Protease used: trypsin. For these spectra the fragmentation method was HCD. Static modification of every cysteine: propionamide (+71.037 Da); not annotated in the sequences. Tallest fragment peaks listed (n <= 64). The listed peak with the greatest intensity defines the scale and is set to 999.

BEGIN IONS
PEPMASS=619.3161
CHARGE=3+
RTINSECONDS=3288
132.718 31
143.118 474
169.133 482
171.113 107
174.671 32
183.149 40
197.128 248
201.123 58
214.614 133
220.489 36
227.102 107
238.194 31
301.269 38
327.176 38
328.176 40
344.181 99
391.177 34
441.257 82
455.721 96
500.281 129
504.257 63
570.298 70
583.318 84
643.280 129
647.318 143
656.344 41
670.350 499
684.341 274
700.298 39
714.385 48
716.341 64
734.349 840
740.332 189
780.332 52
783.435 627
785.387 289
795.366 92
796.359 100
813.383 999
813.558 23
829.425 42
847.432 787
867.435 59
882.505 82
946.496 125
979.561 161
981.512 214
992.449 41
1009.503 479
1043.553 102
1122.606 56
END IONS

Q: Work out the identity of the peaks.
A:
y3 +PLD: 344.181
y4 +R: 500.281
y5 +M(ox): 647.318
y6 +S: 734.349
y7 +L: 847.432
y8 +V: 946.496
y9 +P: 1043.553
b2 +GI: 171.113
b4 +NR: 441.257
b5 +E: 570.298
b6 +N: 684.341
b7 +E: 813.383
b8(2+) +P: 455.721
b9 +V: 1009.503
y5-64: 583.318
y6-64: 670.350
y6-18: 716.341
y7-64: 783.435
y7-18: 829.425
y8-64: 882.505
y9-64: 979.561
b7-18: 795.366
b7-17: 796.359
a2: 143.118
a6: 656.344
a7: 785.387
a9: 981.512
internal PV-28: 169.133
internal PV: 197.128
internal LS: 201.123
internal EP: 227.102
internal SM(ox)R: 391.177
internal LSM(ox)R: 504.257

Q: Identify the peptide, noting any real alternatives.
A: GINRENEPVLSM(ox)RPLD - 99%

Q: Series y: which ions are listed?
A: y3, y4, y5, y6, y7, y8 and y9.

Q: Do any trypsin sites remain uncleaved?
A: 1, located after R4.

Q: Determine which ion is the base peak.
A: m/z 813.383: b7, the first 7 residues (GINRENE), charge 1+.